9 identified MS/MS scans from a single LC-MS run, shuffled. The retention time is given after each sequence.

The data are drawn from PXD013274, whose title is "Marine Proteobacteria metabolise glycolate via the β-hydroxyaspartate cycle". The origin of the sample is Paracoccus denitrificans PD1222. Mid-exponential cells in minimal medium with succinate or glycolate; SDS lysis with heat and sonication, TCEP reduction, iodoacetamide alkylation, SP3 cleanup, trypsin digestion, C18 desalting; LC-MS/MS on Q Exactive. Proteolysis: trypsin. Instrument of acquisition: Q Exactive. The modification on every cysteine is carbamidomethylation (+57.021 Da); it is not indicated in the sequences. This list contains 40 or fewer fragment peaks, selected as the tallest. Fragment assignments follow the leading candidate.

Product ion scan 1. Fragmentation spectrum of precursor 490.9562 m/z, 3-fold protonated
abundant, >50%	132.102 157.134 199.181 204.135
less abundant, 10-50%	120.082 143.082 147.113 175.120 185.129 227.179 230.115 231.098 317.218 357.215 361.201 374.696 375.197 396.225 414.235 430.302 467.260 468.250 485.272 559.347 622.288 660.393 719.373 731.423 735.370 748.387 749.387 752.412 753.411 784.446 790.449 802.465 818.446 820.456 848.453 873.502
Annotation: y1 (147.113); y2 (204.135); y3 (317.218); y4 (430.302); y5 (559.347); y6 (660.393); y7 (731.423); y8 (802.465); y9 (873.502); b2 (185.129); b4 (414.235); b5 (485.272); y7-H2O 2+ (357.215); b4-H2O (396.225); b5-H2O (467.260); b5-NH3 (468.250); a2 (157.134); int. AA (143.082); int. QT (230.115); int. TE (231.098)
Putative IDs:
  AIQTAIAAATEILGK | 99%
tR = 104.9 min

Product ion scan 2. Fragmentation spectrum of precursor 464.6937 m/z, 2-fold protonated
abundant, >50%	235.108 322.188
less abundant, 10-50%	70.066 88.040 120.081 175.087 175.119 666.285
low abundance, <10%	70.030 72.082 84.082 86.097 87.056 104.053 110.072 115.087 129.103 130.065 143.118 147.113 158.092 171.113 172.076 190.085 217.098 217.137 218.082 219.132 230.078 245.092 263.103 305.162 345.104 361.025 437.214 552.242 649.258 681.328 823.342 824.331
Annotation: y1 (175.119); y2 (322.188); y3 (437.214); y4 (552.242); y5 (666.285); b2 (263.103); y1-NH3 (158.092); y2-NH3 (305.162); y5-NH3 (649.258); b2-H2O (245.092); a1 (88.040); a2 (235.108); int. ND (230.078); int. NDD (345.104); Imm-N (87.056); Imm-F (120.081)
Putative IDs:
  DFNDDFR | 99%
tR = 37.6 min

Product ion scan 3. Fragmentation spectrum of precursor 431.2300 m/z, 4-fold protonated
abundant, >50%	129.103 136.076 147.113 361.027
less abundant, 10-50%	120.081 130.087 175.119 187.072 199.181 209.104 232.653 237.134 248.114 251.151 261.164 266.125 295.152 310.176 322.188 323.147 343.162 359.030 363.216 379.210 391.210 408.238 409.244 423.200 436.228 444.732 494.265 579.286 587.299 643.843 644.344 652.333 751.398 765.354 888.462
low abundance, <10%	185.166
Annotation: y1 (147.113); y2 (310.176); y3 (409.244); y5 (652.333); y6 (751.398); y7 (888.462); y7 2+ (444.732); y8 2+ (494.265); y10 2+ (587.299); y11 2+ (643.843); b4 (323.147); b5 (436.228); y1-H2O (129.103); y1-NH3 (130.087); a4 (295.152); a5 (408.238); int. GAH (266.125); int. AHL (322.188); int. VQD (343.162); int. GAHL (379.210); int. GEVH (423.200); Imm-Y (136.076); y11 2+ 13C (644.344)
Putative IDs:
  GGAHLLGEVHVQDVYK | 99%
tR = 52.0 min

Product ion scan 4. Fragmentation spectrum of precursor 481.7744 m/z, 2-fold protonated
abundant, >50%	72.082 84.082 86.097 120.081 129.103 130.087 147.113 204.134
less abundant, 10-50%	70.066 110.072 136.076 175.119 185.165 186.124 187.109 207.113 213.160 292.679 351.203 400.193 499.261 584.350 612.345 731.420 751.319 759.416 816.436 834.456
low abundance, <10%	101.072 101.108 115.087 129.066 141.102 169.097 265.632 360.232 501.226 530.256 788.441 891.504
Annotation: y1 (147.113); y2 (204.134); y3 (351.203); y6 2+ (360.232); y8 (891.504); b2 (129.066); b4 (400.193); b5 (499.261); b6 (612.345); b7 (759.416); b8 (816.436); y1-H2O (129.103); y1-NH3 (130.087); y2-H2O (186.124); y2-NH3 (187.109); a2 (101.072); a6 (584.350); a7 (731.420); a8 (788.441); int. VL-CO (185.165); int. VL (213.160); Imm-V (72.082); Imm-K-NH3 (84.082); Imm-L/I (86.097); Imm-K (101.108); Imm-F (120.081)
Putative IDs:
  AGDRVLFGK | 99%
tR = 26.8 min

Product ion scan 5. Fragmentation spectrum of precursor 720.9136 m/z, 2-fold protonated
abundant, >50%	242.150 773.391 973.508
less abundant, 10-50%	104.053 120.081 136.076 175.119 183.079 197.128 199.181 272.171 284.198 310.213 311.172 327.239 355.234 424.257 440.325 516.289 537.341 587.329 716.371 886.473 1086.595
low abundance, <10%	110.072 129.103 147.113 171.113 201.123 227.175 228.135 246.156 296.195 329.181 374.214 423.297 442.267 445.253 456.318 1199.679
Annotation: y1 (175.119); y2 (246.156); y3 (374.214); y4 (445.253); y5 (516.289); y6 (587.329); y7 (716.371); y8 (773.391); y9 (886.473); y10 (973.508); y11 (1086.595); y12 (1199.679); b3 (242.150); b4 (355.234); b6-H2O (537.341); a4 (327.239); int. GL (171.113); int. LL-CO (199.181); int. LS (201.123); int. LL (227.175); int. GLL (284.198)
Putative IDs:
  AGLLLSIGEAAAQAR | 99%
tR = 91.7 min

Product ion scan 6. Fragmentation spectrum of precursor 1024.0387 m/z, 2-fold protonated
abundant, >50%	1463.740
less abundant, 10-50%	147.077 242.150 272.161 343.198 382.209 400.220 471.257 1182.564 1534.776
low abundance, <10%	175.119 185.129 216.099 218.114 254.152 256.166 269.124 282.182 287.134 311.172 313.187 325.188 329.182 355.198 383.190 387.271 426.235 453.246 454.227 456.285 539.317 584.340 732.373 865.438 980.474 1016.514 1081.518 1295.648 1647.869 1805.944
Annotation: y1 (175.119); y3 (387.271); y7 (865.438); y8 (980.474); y9 (1081.518); y10 (1182.564); y11 (1295.648); y13 (1463.740); y13 2+ (732.373); y14 (1534.776); y15 (1647.869); y17 (1805.944); b2 (242.150); b3 (329.182); b4 (400.220); b6 (584.340); b3-H2O (311.172); b4-H2O (382.209); b4-NH3 (383.190); int. AL (185.129); int. QS (216.099); int. SAL-H2O (254.152); int. ALA (256.166); int. QSA-H2O (269.124); int. SAL (272.161); int. LAP (282.182); int. QSA (287.134); int. SALA (343.198)
Putative IDs:
  IQSALAPALTTDEAYDLVR | 99%
tR = 94.4 min

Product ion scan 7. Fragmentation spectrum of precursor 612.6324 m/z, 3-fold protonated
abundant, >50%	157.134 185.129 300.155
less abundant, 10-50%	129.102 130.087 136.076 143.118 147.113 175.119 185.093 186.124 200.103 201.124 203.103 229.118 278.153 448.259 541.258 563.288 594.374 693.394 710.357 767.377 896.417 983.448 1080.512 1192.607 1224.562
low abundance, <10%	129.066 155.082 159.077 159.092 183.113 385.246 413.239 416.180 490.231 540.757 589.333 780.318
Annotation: y1 (147.113); y2 (278.153); y4 (448.259); y5 (563.288); y6 (710.357); y7 (767.377); y8 (896.417); y9 (983.448); y10 (1080.512); y10 2+ (540.757); y12 (1224.562); b2 (185.129); b3 (300.155); b4 (413.239); y1-H2O (129.102); y1-NH3 (130.087); a2 (157.134); a4 (385.246); int. GP (155.082); int. PS (185.093); int. AQ (200.103); int. LD-CO (201.124); int. LD (229.118); y10 2+ 13C (541.258)
Putative IDs:
  ALDIAQSGPSEGFDAVMK | 99%
tR = 78.8 min

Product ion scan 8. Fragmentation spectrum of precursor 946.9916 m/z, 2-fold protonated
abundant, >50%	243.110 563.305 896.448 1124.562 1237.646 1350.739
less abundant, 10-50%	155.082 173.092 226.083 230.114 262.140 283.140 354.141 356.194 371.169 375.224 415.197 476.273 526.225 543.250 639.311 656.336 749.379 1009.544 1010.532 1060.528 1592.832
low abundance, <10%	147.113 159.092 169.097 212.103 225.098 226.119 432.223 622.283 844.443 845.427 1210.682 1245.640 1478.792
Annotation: y1 (147.113); y2 (262.140); y3 (375.224); y4 (476.273); y5 (563.305); y6 (749.379); y7 (896.448); y8 (1009.544); y9 (1124.562); y10 (1237.646); y11 (1350.739); y12 (1478.792); y13 (1592.832); b2 (173.092); b4 (415.197); b5 (543.250); b6 (656.336); b2-H2O (155.082); b3-H2O (283.140); b5-NH3 (526.225); b6-NH3 (639.311); int. TQ-H2O (212.103); int. TQ (230.114); int. QN (243.110); int. NQI (356.194); int. QNQ (371.169); Imm-W (159.092)
Putative IDs:
  ATQNQILDIFWSTLDK | 99%
tR = 137.5 min

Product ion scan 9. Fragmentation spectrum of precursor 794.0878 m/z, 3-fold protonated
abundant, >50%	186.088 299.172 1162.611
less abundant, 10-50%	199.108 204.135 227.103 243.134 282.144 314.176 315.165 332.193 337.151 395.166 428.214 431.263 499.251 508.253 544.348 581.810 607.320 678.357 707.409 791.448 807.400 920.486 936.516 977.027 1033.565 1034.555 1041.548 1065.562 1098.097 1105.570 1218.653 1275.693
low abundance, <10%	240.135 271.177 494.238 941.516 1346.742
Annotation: y2 (204.135); y3 (332.193); y4 (431.263); y5 (544.348); y6 (707.409); y9 (936.516); y10 (1065.562); y11 (1162.611); y11 2+ (581.810); y12 (1275.693); y13 (1346.742); y18 2+ (941.516); y19 2+ (977.027); y20 2+ (1041.548); y21 2+ (1098.097); b2 (186.088); b3 (299.172); b4 (428.214); b5 (499.251); b11 (1105.570); b12 (1218.653); y3-NH3 (315.165); b3-NH3 (282.144); a3 (271.177); int. PE-CO (199.108); int. PE (227.103); int. LE (243.134); int. GEHA (395.166)
Putative IDs:
  NALEALVGEHALPEGTAYLVQGK | 99%
tR = 97.5 min